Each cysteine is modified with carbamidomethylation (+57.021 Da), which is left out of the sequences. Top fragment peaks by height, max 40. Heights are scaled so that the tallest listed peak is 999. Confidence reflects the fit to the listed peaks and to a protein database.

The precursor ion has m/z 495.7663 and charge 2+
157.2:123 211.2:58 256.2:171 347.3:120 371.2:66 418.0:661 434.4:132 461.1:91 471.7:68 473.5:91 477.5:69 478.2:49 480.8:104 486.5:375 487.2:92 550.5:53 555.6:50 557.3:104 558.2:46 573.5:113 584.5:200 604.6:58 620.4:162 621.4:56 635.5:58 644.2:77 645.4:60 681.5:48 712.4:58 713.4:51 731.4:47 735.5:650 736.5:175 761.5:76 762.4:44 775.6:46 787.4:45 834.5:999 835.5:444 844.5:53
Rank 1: GVVDWSSIK
Confidence: secure
Modified residues: none | Calculated mass: 989.5182 Da | Error: -0.2 ppm | Intensity explained: 74% | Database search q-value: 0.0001 | Observed mass: 989.518 Da | Stretches of unproven order: G1-V2
Assigned peaks: 834.5 = y7 | 418.0 = y7^2 | 735.5 = y6 | 835.5 = y7 13C | 486.5 = parent-H2O^2 | 736.5 = y6 13C | 256.2 = b3 | 620.4 = y5 | 434.4 = y4 | 157.2 = b2 | 347.3 = y3 | 557.3 = b5 | 644.2 = b6 | 371.2 = b4 | 621.4 = y5 13C | 844.5 = b8 | 731.4 = b7 | 558.2 = b5 13C

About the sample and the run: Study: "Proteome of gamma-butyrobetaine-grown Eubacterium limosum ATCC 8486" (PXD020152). Species of origin: Eubacterium limosum. The enzyme used for digestion was trypsin. For these measurements the instrument was Orbitrap Fusion. MS2 resolution: low (0.5 m/z tolerance).